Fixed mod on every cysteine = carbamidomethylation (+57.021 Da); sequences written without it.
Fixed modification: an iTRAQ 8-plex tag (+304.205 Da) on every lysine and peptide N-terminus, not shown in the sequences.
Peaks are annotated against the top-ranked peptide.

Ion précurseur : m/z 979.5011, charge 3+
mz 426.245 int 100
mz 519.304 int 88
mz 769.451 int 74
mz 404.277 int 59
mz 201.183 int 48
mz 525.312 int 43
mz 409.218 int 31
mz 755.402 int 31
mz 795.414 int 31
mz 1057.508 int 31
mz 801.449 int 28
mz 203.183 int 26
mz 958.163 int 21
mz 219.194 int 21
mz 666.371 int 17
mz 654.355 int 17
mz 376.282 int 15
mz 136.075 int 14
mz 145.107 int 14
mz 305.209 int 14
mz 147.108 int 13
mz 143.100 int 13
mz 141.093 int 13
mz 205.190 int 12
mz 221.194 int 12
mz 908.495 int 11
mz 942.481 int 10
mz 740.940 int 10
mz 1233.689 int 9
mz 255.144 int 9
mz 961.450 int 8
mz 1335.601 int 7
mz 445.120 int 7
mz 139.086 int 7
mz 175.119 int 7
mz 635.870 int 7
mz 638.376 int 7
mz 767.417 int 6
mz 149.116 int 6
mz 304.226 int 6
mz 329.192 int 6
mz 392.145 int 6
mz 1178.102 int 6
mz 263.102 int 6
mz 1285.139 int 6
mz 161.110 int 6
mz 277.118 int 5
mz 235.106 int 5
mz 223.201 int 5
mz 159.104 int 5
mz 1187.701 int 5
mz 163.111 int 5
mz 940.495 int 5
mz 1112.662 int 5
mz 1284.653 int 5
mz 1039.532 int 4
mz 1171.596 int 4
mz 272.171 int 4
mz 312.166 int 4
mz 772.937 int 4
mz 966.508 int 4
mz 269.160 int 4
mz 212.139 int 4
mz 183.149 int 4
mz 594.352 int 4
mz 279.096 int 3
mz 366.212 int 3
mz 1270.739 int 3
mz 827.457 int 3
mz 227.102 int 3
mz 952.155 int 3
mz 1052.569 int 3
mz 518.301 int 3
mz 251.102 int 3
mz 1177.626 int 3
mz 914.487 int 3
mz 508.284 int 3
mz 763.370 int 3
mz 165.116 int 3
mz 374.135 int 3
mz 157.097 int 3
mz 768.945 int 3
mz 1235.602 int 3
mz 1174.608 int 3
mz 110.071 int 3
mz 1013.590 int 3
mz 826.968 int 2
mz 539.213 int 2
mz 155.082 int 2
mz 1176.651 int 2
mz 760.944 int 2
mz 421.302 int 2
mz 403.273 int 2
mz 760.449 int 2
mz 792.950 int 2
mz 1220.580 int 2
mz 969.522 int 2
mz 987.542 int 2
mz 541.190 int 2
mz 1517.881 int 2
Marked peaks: 175.12 -> y1 +R, 272.17 -> y2 +P, 329.19 -> y3 +G, 426.25 -> y4 +P, 525.31 -> y5 +V, 654.36 -> y6 +E, 755.40 -> y7 +T, 1187.70 -> y8 +K, 594.35 -> y8²⁺, 772.94 -> y11²⁺ +PLM(ox), 801.45 -> y12²⁺ +G, 940.50 -> y14²⁺ +YD, 404.28 -> b1 +V, 519.30 -> b2 +D, 666.37 -> b3 +F, 795.41 -> b4 +E, 942.48 -> b5 +F, 1057.51 -> b6 +D, 1220.58 -> b7 +Y, 1335.60 -> b8 +D, 255.14 -> y2-NH3, 312.17 -> y3-NH3, 409.22 -> y4-NH3, 508.28 -> y5-NH3, 1270.74 -> y9-CH4SO, 740.94 -> y11-CH4SO²⁺, 769.45 -> y12-CH4SO²⁺, 908.50 -> y14-CH4SO²⁺, 376.28 -> a1, 638.38 -> a3, 767.42 -> a4, 914.49 -> a5, 958.16 -> p-CH4SO³⁺, 155.08 -> int(GP), 235.11 -> int(DF-CO), 251.10 -> int(DY-CO), 263.10 -> int(DF), 277.12 -> int(FE), 279.10 -> int(DY), 374.14 -> int(DFE-H2O), 392.15 -> int(DFE), 539.21 -> int(DFEF), 541.19 -> int(FDYD), 136.08 -> immonium Y, 305.21 -> tag ion
Top candidate: VDFEFDYDGPLM(ox)KTEVPGPR 99%
Modified residues: oxidation on M12; Mass error: -2.5 ppm; Intensity explained: 69%; Source protein: 4-aminobutyrate aminotransferase, mitochondrial (Abat, P50554); Protein positions: 35-54

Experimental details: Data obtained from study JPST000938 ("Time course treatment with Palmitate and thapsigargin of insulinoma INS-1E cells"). The sample comes from Rattus rattus. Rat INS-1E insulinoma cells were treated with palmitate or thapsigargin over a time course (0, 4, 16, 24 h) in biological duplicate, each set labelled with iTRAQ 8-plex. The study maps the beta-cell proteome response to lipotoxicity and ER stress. Sample details: material: INS-1E insulinoma cells; strain: INS-1E. Proteins were proteolysed with trypsin. The spectra come from LTQ Orbitrap Velos, and fragmentation was by HCD.